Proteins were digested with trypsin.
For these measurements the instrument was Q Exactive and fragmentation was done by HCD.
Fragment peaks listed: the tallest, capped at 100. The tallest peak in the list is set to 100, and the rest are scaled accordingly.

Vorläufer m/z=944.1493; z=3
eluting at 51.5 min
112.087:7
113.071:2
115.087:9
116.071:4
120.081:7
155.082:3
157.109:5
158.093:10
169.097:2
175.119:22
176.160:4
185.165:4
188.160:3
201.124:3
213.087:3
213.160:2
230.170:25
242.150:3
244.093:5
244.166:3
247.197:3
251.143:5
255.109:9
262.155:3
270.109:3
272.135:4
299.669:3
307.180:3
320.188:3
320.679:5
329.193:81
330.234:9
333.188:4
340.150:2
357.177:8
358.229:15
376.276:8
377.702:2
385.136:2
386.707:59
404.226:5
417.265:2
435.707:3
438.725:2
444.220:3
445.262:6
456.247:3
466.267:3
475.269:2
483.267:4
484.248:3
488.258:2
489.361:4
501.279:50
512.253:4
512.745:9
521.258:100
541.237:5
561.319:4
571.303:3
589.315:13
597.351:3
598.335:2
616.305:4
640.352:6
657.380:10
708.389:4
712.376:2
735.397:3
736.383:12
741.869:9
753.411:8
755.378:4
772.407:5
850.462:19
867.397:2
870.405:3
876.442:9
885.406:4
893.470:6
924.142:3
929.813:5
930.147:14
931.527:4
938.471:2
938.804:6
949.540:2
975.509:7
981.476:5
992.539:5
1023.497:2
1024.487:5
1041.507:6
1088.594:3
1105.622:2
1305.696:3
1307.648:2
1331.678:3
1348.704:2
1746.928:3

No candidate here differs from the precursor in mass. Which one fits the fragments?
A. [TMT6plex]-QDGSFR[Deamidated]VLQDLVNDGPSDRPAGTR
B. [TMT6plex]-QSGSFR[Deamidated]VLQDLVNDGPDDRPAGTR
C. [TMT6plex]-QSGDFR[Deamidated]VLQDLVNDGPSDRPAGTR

Option B, [TMT6plex]-QSGSFR[Deamidated]VLQDLVNDGPDDRPAGTR. The b and y ions that match come to 10 for A, 21 for B and 11 for C.

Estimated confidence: good, 90%
Assigned peaks:
175.119  y1+ +R
333.188  y3+ +GT
404.226  y4+ +A
501.279  y5+ +P
251.143  y5++
657.380  y6+ +R
329.193  y6++
772.407  y7+ +D
386.707  y7++
444.220  y8++ +D
1041.507  y10+ +GP
521.258  y10++
741.869  y14++
358.229  b1+ +[TMT6plex]-Q
445.262  b2+ +S
589.315  b4+ +GS
736.383  b5+ +F
893.470  b6+ +R[Deamidated]
992.539  b7+ +V
1105.622  b8+ +L
1348.704  b10+ +QD
157.109  y1-H2O+
158.093  y1-NH3+
483.267  y5-H2O+
484.248  y5-NH3+
640.352  y6-NH3+
320.188  y6-H2O++
320.679  y6-NH3++
755.378  y7-NH3+
377.702  y7-H2O++
870.405  y8-NH3+
435.707  y8-NH3++
1023.497  y10-H2O+
1024.487  y10-NH3+
512.253  y10-H2O++
512.745  y10-NH3++
571.303  b4-H2O+
876.442  b6-NH3+
438.725  b6-NH3++
975.509  b7-NH3+
488.258  b7-NH3++
1088.594  b8-NH3+
1331.678  b10-NH3+
330.234  a1+
417.265  a2+
561.319  a4+
708.389  a5+
938.471  precursor-NH3+++
155.082  internal-GP
169.097  internal-PA
185.165  internal-VL-CO
213.087  internal-PD
213.160  internal-VL
242.150  internal-LQ
244.093  internal-QD
270.109  internal-DGP
272.135  internal-DR
357.177  internal-LQD
385.136  internal-DGPD
456.247  internal-VLQD
112.087  R-NH3 immonium
120.081  F immonium
230.170  cleaved tag
938.804  precursor-NH3+++ M+1